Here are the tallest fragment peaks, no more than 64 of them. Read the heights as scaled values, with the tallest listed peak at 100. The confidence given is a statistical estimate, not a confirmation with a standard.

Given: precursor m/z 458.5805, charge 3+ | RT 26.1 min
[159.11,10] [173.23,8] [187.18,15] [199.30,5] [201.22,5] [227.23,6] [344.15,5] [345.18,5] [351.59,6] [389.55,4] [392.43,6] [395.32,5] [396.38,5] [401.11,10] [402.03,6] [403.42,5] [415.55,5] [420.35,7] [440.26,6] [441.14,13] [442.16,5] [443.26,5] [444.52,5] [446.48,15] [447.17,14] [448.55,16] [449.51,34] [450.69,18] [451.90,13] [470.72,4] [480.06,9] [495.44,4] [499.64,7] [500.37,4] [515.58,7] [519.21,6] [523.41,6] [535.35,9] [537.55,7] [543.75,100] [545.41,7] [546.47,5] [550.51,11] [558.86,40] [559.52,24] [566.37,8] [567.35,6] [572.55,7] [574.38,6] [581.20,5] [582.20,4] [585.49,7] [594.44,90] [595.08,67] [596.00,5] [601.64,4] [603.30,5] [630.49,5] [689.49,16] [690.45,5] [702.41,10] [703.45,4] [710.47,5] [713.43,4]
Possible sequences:
#1 DAASNDIPTLTKK (prob. 90%)
Formula: C58H100N16O22
Monoisotopic mass: 1372.7198 Da
Precursor mass error: -0.1 ppm
Intensity explained: 29%
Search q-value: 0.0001
Protein: Reticulon-4 (Rtn4, Q9JK11)
Residues: 787-799
Taxon: Rattus norvegicus
Order not shown by the fragments: D1-A2, S4-D6, I7-T11
Labelled peaks: 594.44 = y11++; 558.86 = y10++; 449.51 = y8-H2O++; 187.18 = b2+; 441.14 = b5-H2O+; 550.51 = b11++; 159.11 = a2+; 401.11 = y7++

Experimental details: Species: Rattus norvegicus. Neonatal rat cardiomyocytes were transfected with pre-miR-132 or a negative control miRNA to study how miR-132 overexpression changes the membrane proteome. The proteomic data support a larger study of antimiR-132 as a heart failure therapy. Proteins were subjected to digestion with trypsin. Mass spectrometer: Orbitrap Fusion Lumos. Low-resolution MS/MS; allow 0.5 m/z on fragment masses.